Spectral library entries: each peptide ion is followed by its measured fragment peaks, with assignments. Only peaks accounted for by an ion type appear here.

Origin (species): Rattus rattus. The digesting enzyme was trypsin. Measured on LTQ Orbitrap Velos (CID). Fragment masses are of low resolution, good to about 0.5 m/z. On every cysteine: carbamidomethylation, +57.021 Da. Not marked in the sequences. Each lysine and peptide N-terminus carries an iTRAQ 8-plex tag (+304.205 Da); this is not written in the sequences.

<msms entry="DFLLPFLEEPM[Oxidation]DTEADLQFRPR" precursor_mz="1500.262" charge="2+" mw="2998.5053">
<mz_array>420.24 567.32 652.48 680.44 681.50 765.64 793.56 794.63 799.61 800.67 816.58 817.59 1002.66 1003.69 1037.74 1150.77 1214.66 1232.65 1233.67 1279.78 1280.76 1290.95 1408.78 1409.75 1591.73 1592.78 1703.86 1704.83 1767.92 1768.90</mz_array>
<intensity_array>70 153 67 433 74 74 749 177 117 41 819 193 145 56 97 97 262 999 575 280 107 413 406 232 149 71 446 283 369 225</intensity_array>
<assignment>"b1" "b2" "a3" "b3" "b3 13C" "a4" "b4" "b4 13C" "y6-NH3" "y6-NH3 13C" "y6" "y6 13C" "y8" "y8 13C" "b6" "b7" "y10-H2O" "y10" "y10 13C" "b8" "b8 13C" "y21 2+" "b9" "b9 13C" "y13" "y13 13C" "y14-NH3" "y14-NH3 13C" "b12" "b12 13C"</assignment>
</msms>
Match confidence: 0.99

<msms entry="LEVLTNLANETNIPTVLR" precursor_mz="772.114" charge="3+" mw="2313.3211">
<mz_array>288.33 418.34 547.45 585.40 586.44 646.64 698.46 699.52 701.76 812.63 813.65 856.90 865.88 913.67 974.69 975.63 1071.02 1087.84 1156.73 1158.81</mz_array>
<intensity_array>36 35 43 675 229 80 156 44 102 90 33 95 999 100 95 62 139 31 40 59</intensity_array>
<assignment>"y2" "b1" "b2" "y5" "y5 13C" "b3" "y6" "y6 13C" "b10 2+" "y7" "y7 13C" "b13-H2O 2+" "b13 2+" "y8" "b6" "b6 13C" "b17 2+" "b7" "y10" "b8"</assignment>
</msms>
Match confidence: 0.99

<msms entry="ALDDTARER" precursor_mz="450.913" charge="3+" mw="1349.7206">
<mz_array>175.12 304.30 316.90 374.42 376.36 377.32 461.36 489.35 514.31 588.97 604.35 605.43 719.42 720.46</mz_array>
<intensity_array>163 93 999 636 342 103 27 102 130 123 477 138 280 84</intensity_array>
<assignment>"y1" "y2" "y5 2+" "y6 2+" "b1" "b1 13C" "a2" "b2" "y4-NH3" "b8 2+" "b3" "b3 13C" "b4" "b4 13C"</assignment>
</msms>
Match confidence: 0.99

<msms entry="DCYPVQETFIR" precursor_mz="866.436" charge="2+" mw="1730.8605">
<mz_array>418.33 420.31 421.26 435.42 536.33 537.33 552.26 580.28 581.40 665.45 715.40 725.42 743.42 744.42 775.53 793.51 794.55 822.46 840.57 892.63 893.53 939.56 940.55 971.55 972.59 989.62 990.63 1067.61 1068.63 1152.64 1153.67 1196.56 1197.55 1294.65 1295.58 1296.64 1312.62 1313.61 1426.64 1427.65 1428.63 1444.68 1445.58</mz_array>
<intensity_array>38 617 64 30 245 82 65 194 28 82 287 31 448 88 51 159 43 40 42 69 28 158 37 27 63 999 427 106 43 248 147 145 66 31 82 46 734 433 24 744 483 48 27</intensity_array>
<assignment>"y3-NH3" "b1" "b1 13C" "y3" "y4" "y4 13C" "a2" "b2" "b2 13C" "y5" "a3" "b3-H2O" "b3" "b3 13C" "y6-H2O" "y6" "y6 13C" "b4-H2O" "b4" "y7" "y7 13C" "b5" "b5 13C" "y8-H2O" "y8-NH3" "y8" "y8 13C" "b6" "b6 13C" "y9" "y9 13C" "b7" "b7 13C" "y10-H2O" "y10-NH3" "y10-NH3 13C" "y10" "y10 13C" "b9-H2O" "b9-NH3" "b9-NH3 13C" "b9" "b9 13C"</assignment>
</msms>
Match confidence: 0.99

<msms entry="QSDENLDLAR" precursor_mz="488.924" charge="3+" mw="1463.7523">
<mz_array>158.10 175.10 217.16 246.19 294.35 351.42 359.33 360.36 382.71 430.93 433.34 434.29 439.86 456.34 457.33 496.44 516.91 520.28 553.66 587.37 588.35 610.55 635.37 636.35 646.01 701.46 702.48 764.47 765.54 830.53 831.56 878.50 879.48 1032.62 1106.49</mz_array>
<intensity_array>33 137 81 167 77 87 746 125 95 162 699 80 182 58 94 999 190 94 80 303 103 83 144 34 96 254 77 96 31 67 31 279 77 53 27</intensity_array>
<assignment>"y1-NH3" "y1" "b1 2+" "y2" "y5 2+" "y6 2+" "y3" "y3 13C" "b4 2+" "b5-H2O 2+" "b1" "b1 13C" "b5 2+" "y4-H2O" "y4-NH3" "b6 2+" "y9 2+" "b2" "b7 2+" "y5" "y5 13C" "b8 2+" "b3" "b3 13C" "b9 2+" "y6" "y6 13C" "b4" "b4 13C" "y7" "y7 13C" "b5" "b5 13C" "y9" "b7"</assignment>
</msms>
Match confidence: 0.99